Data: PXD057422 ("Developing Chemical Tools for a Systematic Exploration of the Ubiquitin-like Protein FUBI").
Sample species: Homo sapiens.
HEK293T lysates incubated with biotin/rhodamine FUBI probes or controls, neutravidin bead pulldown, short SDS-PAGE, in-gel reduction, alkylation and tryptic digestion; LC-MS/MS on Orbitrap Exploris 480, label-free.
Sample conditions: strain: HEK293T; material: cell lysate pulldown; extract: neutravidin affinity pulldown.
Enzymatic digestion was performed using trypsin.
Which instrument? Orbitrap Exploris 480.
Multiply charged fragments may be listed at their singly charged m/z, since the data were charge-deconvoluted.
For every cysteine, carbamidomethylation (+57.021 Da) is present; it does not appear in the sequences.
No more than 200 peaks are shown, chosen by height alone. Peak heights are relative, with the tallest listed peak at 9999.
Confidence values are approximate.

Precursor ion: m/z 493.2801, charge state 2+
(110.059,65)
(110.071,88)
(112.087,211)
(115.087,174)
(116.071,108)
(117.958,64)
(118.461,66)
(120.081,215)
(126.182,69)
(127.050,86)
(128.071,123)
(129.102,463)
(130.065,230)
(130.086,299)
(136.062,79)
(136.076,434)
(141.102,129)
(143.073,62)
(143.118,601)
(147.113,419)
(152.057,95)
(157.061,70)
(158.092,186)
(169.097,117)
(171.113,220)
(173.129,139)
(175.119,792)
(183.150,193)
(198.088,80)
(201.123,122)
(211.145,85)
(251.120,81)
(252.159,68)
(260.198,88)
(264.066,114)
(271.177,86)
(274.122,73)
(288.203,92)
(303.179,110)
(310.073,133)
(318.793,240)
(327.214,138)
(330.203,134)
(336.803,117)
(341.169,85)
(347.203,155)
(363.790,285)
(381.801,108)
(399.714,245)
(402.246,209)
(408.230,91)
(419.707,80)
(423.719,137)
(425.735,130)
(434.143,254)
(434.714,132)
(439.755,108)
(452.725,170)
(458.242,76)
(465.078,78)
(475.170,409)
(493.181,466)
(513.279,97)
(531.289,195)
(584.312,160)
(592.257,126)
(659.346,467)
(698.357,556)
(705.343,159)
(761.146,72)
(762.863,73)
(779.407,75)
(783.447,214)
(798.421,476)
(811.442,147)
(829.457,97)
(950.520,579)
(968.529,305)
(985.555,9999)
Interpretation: GLRQENIR (confidence 0.99)
Calculated monoisotopic mass: 984.5465 Da
Backbone bonds with an ion: 6 of 7
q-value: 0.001
Species: Homo sapiens
Termini: one end was not made by the enzyme
Matched peaks: precursor (985.555), y1 (175.119), a2 (143.118), b6 (698.357), y6-NH3 (798.421), y5 (659.346), y6-NH3²⁺ (399.714), b2 (171.113), a7 (783.447), immonium R-NH3 (112.087), y3 (402.246), y4 (531.289), y1-NH3 (158.092), b5 (584.312), b7 (811.442), b3 (327.214), y4-H2O (513.279), y2 (288.203), y6²⁺ (408.230), y2-NH3 (271.177), b6-NH3²⁺ (341.169)